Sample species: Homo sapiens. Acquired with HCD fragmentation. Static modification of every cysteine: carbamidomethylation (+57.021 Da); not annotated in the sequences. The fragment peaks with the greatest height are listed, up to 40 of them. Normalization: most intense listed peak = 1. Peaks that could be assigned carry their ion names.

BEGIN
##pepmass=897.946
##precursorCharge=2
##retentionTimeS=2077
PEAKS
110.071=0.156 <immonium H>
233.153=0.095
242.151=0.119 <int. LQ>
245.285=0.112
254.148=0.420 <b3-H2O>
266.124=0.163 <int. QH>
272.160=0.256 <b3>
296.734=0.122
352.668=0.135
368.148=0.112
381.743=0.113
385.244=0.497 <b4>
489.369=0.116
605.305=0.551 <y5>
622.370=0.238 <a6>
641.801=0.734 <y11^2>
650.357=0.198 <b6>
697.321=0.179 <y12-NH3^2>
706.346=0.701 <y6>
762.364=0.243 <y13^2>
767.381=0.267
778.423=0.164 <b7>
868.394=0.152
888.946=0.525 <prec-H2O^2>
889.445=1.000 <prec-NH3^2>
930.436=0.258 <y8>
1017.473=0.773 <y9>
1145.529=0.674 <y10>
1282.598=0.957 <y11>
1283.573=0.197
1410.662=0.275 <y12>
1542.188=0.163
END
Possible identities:
  ASLLQHQSSHTGERPF	99%
Theoretical neutral mass: 1793.8809 Da